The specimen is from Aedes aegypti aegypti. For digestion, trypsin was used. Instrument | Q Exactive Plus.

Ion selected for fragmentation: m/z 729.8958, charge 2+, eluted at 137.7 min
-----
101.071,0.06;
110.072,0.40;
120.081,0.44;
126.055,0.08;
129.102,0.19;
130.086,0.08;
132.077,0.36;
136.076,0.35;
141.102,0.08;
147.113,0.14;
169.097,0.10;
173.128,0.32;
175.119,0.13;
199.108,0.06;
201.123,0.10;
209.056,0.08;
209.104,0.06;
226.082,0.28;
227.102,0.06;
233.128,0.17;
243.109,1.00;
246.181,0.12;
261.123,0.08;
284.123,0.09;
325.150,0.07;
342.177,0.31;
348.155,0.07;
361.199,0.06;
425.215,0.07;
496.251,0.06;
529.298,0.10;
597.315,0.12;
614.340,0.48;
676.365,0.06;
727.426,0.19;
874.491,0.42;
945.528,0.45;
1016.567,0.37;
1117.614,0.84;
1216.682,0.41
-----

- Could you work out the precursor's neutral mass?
  Multiplying (m/z − 1.00728) by 2 gives a neutral mass of 1457.777 Da.

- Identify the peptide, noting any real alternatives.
  1) NQVTAAFLPGVWR, probability 99%

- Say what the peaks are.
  {"b2": 243.109, "y10": 1117.614, "y5": 614.340, "y8": 945.528, "imm. F": 120.081, "y7": 874.491, "y11": 1216.682, "y9": 1016.567, "int(VT-CO)": 173.128, "b3": 342.177, "b2-NH3": 226.082, "y6": 727.426, "y1": 175.119, "y5-NH3": 597.315, "int(VT)": 201.123, "b4-H2O": 425.215, "b3-NH3": 325.150, "y2": 361.199, "imm. Q": 101.071, "b5-H2O": 496.251}